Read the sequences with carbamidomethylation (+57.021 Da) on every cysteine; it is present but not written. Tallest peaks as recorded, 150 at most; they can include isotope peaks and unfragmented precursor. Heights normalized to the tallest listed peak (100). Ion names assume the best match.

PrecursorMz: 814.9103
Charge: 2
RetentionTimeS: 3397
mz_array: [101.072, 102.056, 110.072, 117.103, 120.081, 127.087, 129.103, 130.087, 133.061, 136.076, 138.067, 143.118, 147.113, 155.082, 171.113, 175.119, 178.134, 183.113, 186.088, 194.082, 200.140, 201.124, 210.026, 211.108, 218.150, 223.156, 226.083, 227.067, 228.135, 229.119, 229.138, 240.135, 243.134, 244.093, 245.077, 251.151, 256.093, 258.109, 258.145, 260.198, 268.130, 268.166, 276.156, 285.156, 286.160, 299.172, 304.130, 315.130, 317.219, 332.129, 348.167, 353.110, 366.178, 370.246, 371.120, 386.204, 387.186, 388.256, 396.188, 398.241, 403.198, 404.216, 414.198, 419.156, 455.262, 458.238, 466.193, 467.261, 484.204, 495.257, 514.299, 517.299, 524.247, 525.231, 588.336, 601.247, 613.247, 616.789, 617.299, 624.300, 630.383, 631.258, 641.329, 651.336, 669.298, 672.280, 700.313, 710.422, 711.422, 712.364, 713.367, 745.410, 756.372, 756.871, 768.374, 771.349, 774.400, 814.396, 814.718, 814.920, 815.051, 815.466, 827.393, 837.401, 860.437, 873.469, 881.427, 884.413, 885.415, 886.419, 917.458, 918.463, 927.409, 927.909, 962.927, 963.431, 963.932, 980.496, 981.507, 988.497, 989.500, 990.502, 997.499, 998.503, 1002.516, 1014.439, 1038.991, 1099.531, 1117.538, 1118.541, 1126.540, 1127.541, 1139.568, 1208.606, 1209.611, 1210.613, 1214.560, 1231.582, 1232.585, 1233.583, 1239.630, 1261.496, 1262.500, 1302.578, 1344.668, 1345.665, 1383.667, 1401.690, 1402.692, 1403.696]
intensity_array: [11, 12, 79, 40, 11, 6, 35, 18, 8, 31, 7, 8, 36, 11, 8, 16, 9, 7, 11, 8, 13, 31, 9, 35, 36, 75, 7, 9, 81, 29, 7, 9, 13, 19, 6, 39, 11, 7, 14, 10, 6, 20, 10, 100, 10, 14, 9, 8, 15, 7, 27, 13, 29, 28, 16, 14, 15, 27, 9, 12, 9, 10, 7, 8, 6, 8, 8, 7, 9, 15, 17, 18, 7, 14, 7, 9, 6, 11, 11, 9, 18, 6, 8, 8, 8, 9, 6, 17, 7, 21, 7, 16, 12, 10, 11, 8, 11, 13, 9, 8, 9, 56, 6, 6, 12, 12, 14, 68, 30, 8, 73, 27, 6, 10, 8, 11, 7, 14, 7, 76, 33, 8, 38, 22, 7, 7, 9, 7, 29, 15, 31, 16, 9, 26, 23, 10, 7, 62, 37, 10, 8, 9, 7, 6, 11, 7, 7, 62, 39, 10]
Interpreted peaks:
- 101.072: imm. Q
- 102.056: imm. E
- 129.103: y1-H2O
- 130.087: y1-NH3
- 143.118: int GL-CO
- 147.113: y1
- 171.113: int GL
- 186.088: int QG
- 200.140: a2
- 201.124: y2-NH3
- 211.108: b2-NH3
- 218.150: y2
- 226.083: int NE-H2O
- 228.135: b2
- 229.119: int DL
- 229.138: b2 iso1
- 243.134: int LE
- 244.093: int NE
- 258.109: int EAG
- 268.130: b3-NH3
- 285.156: b3
- 286.160: b3 iso1
- 299.172: int QGL
- 315.130: int NEA
- 317.219: y3
- 370.246: y4-H2O
- 388.256: y4
- 398.241: b4
- 414.198: int GLNE
- 495.257: b5-NH3
- 517.299: y5
- 624.300: b6-NH3
- 630.383: y6
- 641.329: b6
- 712.364: b7
- 713.367: b7 iso1
- 745.410: y7
- 756.372: y15-H2O 2+
- 756.871: y15-H2O 2+ iso1
- 860.437: y8
- 884.413: b9
- 885.415: b9 iso1
- 886.419: b9 iso2
- 917.458: y9
- 918.463: y9 iso1
- 988.497: y10
- 989.500: y10 iso1
- 990.502: y10 iso2
- 1099.531: y11-H2O
- 1117.538: y11
- 1118.541: y11 iso1
- 1214.560: y12-NH3
- 1231.582: y12
- 1232.585: y12 iso1
- 1233.583: y12 iso2
- 1344.668: y13
- 1345.665: y13 iso1
- 1383.667: y14-H2O
- 1401.690: y14
- 1402.692: y14 iso1
- 1403.696: y14 iso2
Putative peptide: VQGLNEAGDDLEAVAK, probability 99%
Modified residues: none
Formula: C68H113N19O27
Theoretical neutral mass: 1627.8053 Da
Precursor error: +0.4 ppm
Protein match: eIF5-mimic protein 1 (BZW2, Q9Y6E2)
Location: 35-50

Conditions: The sample was sourced from Homo sapiens. Experimental condition: material: bladder tissue; method: LC-MS/MS, Q Exactive HF. Fragmentation was carried out by HCD.